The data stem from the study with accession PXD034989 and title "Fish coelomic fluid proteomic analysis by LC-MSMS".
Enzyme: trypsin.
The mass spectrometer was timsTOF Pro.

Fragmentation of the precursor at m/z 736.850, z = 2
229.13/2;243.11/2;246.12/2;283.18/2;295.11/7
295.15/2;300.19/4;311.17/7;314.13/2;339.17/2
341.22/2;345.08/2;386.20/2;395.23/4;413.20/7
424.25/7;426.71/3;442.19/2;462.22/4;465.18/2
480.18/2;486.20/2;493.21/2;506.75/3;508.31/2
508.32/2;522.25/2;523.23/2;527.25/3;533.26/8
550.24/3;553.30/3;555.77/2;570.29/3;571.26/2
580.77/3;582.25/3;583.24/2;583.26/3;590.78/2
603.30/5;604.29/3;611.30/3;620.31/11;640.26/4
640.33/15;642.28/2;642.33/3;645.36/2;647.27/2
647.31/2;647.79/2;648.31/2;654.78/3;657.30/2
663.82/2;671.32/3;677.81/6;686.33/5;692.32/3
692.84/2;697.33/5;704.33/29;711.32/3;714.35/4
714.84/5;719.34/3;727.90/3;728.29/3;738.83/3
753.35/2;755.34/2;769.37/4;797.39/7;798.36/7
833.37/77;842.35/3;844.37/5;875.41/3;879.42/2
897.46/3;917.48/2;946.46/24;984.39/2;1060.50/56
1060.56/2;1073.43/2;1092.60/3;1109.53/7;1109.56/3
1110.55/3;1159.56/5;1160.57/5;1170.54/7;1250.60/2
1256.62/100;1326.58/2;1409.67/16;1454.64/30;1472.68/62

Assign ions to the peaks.
internal GNA: 243.11
internal PVN: 311.17
b3: 314.13
b4: 413.20
internal PVNI: 424.25
b5: 527.25
y5: 533.26
internal PVNIE: 553.30
y12-NH3(2+): 620.31
b6: 640.33
y6: 647.31
y13-NH3(2+): 677.81
y13(2+): 686.33
y7: 704.33
b7: 769.37
y8: 833.37
y9: 946.46
y10: 1060.50
y11: 1159.56
y12: 1256.62

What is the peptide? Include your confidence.
TDPVNIEGNAESAR
How sure: 0.99